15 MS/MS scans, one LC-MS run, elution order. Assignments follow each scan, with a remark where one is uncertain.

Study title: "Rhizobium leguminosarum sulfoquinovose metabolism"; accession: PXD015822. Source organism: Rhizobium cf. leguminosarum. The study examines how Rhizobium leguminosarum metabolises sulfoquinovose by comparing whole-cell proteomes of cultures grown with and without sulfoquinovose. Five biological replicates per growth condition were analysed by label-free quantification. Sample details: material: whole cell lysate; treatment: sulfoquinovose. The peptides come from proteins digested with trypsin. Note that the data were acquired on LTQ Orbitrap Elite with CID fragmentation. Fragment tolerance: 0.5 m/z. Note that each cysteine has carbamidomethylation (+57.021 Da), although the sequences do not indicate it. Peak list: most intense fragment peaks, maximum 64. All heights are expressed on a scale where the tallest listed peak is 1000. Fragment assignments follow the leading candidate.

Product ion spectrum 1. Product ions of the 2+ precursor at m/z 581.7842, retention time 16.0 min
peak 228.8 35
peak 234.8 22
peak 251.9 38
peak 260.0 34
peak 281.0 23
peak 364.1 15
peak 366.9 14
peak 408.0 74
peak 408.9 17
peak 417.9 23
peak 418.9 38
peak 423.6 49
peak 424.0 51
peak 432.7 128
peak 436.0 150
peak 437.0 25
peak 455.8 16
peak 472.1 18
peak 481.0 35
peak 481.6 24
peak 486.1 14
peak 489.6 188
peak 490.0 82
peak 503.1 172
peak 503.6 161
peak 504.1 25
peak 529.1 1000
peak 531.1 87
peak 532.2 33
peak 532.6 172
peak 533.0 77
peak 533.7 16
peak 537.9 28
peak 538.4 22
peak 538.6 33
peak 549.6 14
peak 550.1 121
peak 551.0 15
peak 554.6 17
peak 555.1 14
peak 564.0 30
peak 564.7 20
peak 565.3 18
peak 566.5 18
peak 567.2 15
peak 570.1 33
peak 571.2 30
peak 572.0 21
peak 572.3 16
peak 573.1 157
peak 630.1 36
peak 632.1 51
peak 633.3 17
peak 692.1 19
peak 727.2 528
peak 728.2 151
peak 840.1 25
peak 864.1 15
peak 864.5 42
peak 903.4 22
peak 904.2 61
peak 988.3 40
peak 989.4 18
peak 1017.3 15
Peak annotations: 531.1 = y5 | 630.1 = y6 | 727.2 = y7 | 432.7 = y8++ | 489.6 = y9++ | 436.0 = b4 | 533.0 = b5 | 632.1 = b6 | 988.3 = b10 | 529.1 = y10-H2O++ | 281.0 = b3-H2O | 408.0 = a4 | 437.0 = b4 13C | 532.2 = y5 13C | 633.3 = b6 13C | 728.2 = y7 13C | 989.4 = b10 13C
Rank 1: SPNHPVPSGDR
Conf.: 0.98
Elemental formula: C48H75N17O17
Explained intensity: 58%
Precursor neutral mass: 1161.554 Da

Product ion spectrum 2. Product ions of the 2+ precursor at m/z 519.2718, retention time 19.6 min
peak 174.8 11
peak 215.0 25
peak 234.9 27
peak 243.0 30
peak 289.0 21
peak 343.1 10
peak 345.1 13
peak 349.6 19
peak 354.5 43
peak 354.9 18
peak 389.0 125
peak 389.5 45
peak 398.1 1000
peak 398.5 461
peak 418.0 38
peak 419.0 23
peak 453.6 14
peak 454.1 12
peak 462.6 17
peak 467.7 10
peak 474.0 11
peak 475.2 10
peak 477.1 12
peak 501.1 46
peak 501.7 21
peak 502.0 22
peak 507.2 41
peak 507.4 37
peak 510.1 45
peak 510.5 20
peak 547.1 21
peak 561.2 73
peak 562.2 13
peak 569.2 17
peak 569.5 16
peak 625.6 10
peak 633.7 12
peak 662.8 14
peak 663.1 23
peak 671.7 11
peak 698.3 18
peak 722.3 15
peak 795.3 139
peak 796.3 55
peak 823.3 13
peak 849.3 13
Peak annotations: 561.2 = y5 | 795.3 = y7 | 398.1 = y7++ | 243.0 = b2 | 389.0 = y7-H2O++ | 215.0 = a2 | 510.1 = precursor-H2O++ | 562.2 = y5 13C | 796.3 = y7 13C
Rank 1: LEPHSEGLR
Conf.: 0.95
Elemental formula: C44H72N14O15
Explained intensity: 56%
Precursor neutral mass: 1036.529 Da

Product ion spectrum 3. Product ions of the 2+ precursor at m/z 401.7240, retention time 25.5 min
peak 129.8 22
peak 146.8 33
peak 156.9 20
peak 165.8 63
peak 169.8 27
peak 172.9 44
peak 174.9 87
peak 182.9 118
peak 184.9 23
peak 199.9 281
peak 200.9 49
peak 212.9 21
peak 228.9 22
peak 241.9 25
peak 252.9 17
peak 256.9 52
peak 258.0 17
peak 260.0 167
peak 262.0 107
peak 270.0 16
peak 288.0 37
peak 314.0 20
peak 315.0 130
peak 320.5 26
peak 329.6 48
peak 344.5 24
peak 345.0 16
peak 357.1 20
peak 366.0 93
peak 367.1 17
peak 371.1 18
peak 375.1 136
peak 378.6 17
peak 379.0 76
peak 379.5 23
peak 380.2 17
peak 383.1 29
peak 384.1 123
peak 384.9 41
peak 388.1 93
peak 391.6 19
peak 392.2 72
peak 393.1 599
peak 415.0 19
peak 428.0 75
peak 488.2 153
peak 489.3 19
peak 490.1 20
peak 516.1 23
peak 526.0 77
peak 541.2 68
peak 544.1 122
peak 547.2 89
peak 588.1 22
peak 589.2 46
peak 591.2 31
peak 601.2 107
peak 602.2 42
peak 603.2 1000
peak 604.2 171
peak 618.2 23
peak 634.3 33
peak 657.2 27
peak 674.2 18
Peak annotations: 174.9 = y1 | 262.0 = y2 | 375.1 = y3 | 488.2 = y4 | 603.2 = y5 | 366.0 = y6++ | 199.9 = b2 | 315.0 = b3 | 428.0 = b4 | 541.2 = b5 | 182.9 = b2-NH3 | 393.1 = precursor-H2O++ | 489.3 = y4 13C | 604.2 = y5 13C
Rank 1: AQDLLSR
Conf.: 0.90
Elemental formula: C33H59N11O12
Explained intensity: 60%
Precursor neutral mass: 801.433 Da

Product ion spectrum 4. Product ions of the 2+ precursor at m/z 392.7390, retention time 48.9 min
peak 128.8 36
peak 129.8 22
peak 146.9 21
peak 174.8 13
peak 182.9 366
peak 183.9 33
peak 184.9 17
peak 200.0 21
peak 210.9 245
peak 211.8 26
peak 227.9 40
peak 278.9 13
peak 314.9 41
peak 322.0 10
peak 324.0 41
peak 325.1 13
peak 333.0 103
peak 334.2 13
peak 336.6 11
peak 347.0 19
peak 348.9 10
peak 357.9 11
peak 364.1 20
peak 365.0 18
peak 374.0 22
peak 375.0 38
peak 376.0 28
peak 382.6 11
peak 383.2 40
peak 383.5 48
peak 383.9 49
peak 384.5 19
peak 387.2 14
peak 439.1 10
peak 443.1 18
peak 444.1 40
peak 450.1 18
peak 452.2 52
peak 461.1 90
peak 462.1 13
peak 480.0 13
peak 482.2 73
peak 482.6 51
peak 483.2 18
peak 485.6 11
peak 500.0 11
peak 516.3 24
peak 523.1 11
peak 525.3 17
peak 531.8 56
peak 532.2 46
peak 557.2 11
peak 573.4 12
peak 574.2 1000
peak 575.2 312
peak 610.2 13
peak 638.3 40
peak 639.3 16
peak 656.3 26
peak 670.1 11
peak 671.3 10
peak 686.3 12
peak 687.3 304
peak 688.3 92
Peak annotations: nothing assigned
Rank 1: no peptide assigned
Precursor neutral mass: 783.463 Da

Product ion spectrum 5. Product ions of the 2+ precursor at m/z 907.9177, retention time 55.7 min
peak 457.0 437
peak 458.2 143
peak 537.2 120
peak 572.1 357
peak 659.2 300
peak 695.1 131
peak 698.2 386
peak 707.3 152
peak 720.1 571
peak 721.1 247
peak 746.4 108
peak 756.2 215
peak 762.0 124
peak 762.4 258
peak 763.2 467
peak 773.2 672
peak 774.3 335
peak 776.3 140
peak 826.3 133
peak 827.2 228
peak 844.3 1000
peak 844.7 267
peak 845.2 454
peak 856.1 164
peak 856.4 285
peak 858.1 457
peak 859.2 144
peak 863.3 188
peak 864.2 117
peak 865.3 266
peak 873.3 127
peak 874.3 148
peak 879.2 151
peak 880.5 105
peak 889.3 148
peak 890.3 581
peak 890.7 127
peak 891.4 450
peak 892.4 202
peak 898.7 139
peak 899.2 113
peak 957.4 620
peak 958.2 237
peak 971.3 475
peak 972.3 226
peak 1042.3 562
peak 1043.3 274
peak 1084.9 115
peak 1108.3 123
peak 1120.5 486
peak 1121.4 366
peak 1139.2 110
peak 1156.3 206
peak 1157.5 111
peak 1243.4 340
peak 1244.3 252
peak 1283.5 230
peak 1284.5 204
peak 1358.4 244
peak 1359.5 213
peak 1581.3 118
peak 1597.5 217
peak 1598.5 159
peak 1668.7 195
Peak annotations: nothing assigned
Rank 1: not identified
Precursor neutral mass: 1813.821 Da

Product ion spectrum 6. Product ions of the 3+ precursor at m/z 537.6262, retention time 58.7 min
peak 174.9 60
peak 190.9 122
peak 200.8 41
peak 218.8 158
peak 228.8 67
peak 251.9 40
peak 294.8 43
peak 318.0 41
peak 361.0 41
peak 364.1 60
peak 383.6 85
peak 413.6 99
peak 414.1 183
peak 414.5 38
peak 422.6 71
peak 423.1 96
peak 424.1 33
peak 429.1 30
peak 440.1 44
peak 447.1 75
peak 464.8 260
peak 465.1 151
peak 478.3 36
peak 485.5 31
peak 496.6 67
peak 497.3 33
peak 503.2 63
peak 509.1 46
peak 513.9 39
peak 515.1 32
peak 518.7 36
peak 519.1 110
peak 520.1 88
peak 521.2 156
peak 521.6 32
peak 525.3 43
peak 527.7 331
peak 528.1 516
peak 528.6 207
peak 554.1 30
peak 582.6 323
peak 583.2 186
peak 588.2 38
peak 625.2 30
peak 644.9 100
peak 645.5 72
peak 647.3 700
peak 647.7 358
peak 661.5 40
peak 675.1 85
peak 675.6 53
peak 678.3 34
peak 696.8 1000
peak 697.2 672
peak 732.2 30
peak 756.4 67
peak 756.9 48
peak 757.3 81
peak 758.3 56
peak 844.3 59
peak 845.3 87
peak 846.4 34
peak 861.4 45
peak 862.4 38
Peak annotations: 174.9 = y1 | 383.6 = y7++ | 440.1 = y8++ | 582.6 = y11++ | 647.7 = y12++ | 696.8 = y13++ | 464.8 = y13+++ | 218.8 = b2 | 318.0 = b3 | 447.1 = b4 | 732.2 = b7 | 845.3 = b8 | 423.1 = b8++ | 675.1 = b13++ | 429.1 = b4-H2O | 414.1 = b8-H2O++ | 190.9 = a2 | 846.4 = b8 13C
Rank 1: AFVEGDILPRPPGSR
Conf.: 0.98
Elemental formula: C72H115N21O21
Explained intensity: 39%
Precursor neutral mass: 1609.857 Da

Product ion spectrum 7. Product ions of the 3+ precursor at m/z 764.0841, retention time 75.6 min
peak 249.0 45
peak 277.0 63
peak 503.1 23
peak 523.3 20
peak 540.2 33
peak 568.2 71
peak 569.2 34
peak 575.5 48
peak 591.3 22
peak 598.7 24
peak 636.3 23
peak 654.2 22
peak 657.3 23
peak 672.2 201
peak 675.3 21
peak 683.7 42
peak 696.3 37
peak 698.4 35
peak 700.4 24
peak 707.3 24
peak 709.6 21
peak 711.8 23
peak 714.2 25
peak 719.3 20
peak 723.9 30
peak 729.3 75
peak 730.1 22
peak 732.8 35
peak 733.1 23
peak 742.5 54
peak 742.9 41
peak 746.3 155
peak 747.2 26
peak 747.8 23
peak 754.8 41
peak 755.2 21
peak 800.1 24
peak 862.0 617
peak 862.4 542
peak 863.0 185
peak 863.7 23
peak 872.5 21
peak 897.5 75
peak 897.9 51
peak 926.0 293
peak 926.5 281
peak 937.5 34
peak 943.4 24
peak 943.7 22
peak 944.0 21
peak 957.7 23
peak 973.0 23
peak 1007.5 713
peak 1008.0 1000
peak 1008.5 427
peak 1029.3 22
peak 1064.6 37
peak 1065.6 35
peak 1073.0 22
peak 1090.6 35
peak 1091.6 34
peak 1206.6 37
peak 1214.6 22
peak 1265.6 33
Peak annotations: 714.2 = y13++ | 742.5 = y14++ | 862.0 = y17++ | 897.5 = y18++ | 926.0 = y19++ | 1007.5 = y20++ | 672.2 = y20+++ | 568.2 = b5 | 569.2 = b5 13C
Rank 1: YLYGAPAAGLTLEGDVVVKPTR
Conf.: 0.90
Elemental formula: C105H168N26O31
Explained intensity: 34%
Precursor neutral mass: 2289.230 Da

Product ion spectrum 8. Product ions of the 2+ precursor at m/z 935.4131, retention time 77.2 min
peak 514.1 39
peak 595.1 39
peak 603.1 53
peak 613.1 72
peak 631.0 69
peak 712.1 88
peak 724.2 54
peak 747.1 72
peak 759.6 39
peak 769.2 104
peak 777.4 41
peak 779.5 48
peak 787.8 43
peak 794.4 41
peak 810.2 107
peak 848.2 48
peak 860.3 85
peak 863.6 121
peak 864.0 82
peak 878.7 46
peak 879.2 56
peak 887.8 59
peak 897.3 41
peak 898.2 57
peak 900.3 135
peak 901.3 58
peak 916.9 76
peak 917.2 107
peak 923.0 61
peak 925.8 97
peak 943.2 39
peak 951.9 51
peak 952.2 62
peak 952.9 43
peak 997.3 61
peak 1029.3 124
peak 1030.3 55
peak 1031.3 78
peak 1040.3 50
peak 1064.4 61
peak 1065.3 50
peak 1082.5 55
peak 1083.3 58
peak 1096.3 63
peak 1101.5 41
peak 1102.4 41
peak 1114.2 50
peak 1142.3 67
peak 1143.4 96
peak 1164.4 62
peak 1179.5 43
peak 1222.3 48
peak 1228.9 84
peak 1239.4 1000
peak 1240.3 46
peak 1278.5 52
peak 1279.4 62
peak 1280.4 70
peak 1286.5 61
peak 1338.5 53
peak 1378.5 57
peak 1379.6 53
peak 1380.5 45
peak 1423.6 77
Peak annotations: nothing assigned
Rank 1: none found
Precursor neutral mass: 1868.812 Da

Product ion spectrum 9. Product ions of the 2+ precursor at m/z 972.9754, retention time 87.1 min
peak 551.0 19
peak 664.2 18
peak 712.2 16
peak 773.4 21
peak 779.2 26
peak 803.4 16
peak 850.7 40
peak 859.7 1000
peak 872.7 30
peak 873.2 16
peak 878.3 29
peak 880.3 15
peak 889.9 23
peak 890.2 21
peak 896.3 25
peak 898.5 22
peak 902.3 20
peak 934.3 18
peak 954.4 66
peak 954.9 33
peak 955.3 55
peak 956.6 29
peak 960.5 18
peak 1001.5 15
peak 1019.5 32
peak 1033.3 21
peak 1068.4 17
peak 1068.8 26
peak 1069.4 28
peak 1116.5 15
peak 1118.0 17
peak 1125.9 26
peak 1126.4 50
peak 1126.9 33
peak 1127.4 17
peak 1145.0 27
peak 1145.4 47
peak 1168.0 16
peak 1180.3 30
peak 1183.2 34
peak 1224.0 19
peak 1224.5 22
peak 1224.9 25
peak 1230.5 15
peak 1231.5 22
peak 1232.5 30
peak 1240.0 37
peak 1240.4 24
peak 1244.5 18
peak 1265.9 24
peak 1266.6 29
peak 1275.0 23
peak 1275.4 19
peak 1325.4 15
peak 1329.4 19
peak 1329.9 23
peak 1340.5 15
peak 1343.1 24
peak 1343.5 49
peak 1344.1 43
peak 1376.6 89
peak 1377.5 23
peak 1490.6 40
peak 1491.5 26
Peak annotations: nothing assigned
Rank 1: no confident match
Precursor neutral mass: 1943.936 Da

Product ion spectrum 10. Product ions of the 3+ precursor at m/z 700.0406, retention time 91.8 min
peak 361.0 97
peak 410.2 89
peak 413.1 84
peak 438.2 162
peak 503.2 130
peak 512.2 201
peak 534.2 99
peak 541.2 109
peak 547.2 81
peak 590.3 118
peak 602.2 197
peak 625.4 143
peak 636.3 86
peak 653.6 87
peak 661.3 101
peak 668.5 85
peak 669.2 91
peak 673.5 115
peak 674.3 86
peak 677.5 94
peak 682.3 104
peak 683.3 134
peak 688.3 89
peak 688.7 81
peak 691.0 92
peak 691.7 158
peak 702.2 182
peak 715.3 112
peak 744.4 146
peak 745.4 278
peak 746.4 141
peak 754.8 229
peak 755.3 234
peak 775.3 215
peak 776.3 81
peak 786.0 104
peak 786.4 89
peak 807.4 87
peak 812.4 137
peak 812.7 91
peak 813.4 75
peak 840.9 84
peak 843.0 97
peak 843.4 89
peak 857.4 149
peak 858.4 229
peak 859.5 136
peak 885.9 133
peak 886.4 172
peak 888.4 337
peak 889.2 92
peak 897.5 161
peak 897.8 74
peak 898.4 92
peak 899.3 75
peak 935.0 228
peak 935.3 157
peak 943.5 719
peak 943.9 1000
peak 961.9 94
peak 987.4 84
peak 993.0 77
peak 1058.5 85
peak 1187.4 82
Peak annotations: nothing assigned
Rank 1: none found
Precursor neutral mass: 2097.100 Da

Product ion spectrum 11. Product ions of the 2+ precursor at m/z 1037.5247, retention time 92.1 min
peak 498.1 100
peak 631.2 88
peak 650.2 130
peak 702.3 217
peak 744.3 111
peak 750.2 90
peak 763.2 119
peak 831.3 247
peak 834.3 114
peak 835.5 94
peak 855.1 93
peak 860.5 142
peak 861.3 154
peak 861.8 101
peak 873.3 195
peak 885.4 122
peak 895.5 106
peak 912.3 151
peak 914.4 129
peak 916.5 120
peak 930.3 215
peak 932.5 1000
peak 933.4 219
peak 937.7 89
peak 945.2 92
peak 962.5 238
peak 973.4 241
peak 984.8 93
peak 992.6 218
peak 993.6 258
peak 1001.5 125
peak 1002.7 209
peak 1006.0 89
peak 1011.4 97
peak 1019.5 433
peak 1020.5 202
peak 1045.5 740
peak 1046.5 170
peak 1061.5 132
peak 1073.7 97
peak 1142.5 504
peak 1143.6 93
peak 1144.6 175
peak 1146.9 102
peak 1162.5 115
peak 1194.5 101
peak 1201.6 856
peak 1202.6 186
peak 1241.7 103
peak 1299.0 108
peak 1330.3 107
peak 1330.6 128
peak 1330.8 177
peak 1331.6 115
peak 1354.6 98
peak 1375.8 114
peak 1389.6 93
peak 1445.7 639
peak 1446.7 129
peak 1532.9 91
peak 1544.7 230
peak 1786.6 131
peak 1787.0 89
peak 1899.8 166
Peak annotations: 702.3 = y6 | 831.3 = y7 | 932.5 = y8 | 1045.5 = y9 | 1144.6 = y10 | 1201.6 = y11 | 1330.8 = y12 | 1445.7 = y13 | 1544.7 = y14 | 744.3 = b7 | 873.3 = b8 | 930.3 = b9 | 1142.5 = b11 | 1899.8 = b18 | 914.4 = y8-H2O | 912.3 = b9-H2O | 1011.4 = b10-H2O | 1354.6 = b13-H2O | 933.4 = y8 13C | 1046.5 = y9 13C | 1143.6 = b11 13C | 1202.6 = y11 13C | 1331.6 = y12 13C | 1446.7 = y13 13C
Rank 1: IAVDMVDEGVITEDEAVLR
Conf.: 0.99
Elemental formula: C88H148N22O33S
Explained intensity: 56%
Precursor neutral mass: 2073.035 Da

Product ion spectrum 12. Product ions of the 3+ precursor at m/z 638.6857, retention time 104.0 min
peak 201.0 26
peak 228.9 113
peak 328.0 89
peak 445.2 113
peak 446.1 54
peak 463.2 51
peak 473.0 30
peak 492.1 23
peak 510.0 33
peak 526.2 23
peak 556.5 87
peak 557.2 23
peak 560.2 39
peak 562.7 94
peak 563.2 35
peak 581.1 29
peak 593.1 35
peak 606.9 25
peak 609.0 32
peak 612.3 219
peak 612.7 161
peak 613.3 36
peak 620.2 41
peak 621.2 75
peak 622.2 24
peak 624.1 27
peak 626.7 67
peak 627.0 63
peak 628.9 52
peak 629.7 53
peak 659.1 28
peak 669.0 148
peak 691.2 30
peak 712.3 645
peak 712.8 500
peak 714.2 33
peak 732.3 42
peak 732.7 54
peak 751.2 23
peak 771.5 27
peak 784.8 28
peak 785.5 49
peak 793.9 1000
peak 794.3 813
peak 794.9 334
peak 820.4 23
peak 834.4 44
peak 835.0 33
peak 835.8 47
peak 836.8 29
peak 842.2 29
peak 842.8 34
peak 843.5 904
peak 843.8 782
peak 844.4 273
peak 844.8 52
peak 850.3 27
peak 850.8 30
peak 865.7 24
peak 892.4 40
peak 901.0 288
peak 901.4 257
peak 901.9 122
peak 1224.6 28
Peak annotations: 714.2 = y6 | 612.3 = y11++ | 669.0 = y12++ | 712.3 = y13++ | 793.9 = y14++ | 843.5 = y15++ | 562.7 = y15+++ | 901.0 = y16++ | 228.9 = b2 | 328.0 = b3 | 691.2 = b6 | 445.2 = y4-NH3
Rank 1: IDVYSLPVLSIHDLMAK
Conf.: 0.90
Elemental formula: C88H144N20O25S
Explained intensity: 43%
Precursor neutral mass: 1913.035 Da

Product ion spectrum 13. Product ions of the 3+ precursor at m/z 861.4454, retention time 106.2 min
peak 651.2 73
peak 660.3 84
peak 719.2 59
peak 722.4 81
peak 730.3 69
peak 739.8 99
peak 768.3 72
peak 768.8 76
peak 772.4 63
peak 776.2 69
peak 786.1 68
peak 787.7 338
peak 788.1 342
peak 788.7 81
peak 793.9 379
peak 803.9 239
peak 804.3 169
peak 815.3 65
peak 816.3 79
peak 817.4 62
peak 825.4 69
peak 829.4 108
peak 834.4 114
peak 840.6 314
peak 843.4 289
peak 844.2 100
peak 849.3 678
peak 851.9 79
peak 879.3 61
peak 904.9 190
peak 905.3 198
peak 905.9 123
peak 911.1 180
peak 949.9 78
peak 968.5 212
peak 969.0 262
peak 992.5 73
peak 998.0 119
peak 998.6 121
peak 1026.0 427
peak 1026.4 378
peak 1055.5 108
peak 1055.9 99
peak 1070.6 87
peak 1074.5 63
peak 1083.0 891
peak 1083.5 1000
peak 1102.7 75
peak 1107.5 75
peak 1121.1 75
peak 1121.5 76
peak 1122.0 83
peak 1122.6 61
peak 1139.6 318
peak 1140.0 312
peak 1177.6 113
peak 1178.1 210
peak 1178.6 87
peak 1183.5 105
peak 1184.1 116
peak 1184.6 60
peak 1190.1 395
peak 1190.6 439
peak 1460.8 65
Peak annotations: nothing assigned
Rank 1: unknown
Precursor neutral mass: 2581.314 Da

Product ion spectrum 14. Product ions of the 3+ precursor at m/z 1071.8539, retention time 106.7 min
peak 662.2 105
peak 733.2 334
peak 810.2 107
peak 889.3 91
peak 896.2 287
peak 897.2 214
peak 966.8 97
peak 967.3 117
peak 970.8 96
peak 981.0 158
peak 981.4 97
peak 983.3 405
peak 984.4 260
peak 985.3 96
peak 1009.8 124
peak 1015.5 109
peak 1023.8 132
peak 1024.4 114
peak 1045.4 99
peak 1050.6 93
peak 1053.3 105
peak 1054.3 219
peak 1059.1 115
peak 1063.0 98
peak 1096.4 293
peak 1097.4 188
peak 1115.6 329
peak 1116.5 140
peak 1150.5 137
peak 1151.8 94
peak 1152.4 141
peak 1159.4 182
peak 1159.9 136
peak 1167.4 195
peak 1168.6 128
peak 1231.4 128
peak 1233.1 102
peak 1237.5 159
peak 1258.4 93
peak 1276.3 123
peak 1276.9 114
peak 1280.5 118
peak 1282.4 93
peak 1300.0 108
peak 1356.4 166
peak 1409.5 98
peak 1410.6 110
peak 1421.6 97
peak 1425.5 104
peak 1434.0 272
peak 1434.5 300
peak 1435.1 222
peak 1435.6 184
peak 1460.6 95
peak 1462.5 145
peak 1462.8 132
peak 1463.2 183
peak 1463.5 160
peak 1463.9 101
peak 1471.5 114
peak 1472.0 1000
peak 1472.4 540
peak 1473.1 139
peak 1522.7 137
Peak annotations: nothing assigned
Rank 1: unknown
Precursor neutral mass: 3212.540 Da

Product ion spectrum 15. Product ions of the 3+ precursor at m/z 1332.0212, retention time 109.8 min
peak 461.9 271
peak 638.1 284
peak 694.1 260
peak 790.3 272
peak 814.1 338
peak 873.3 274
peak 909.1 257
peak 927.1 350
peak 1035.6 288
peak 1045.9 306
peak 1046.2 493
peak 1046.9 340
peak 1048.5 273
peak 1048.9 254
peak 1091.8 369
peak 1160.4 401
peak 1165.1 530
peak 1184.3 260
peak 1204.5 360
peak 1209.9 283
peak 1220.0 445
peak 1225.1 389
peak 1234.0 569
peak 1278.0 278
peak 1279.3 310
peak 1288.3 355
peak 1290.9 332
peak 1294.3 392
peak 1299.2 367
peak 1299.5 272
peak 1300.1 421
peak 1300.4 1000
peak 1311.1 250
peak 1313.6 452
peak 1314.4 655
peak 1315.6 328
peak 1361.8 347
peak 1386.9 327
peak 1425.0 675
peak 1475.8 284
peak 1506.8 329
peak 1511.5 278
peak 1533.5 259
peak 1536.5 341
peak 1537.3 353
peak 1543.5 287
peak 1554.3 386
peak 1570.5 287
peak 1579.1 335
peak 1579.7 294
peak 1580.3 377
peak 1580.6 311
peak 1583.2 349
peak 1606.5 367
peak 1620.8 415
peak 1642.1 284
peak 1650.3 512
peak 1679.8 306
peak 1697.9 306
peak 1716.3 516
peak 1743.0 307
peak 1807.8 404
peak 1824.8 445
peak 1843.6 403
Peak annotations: nothing assigned
Rank 1: no reliable match
Precursor neutral mass: 3993.042 Da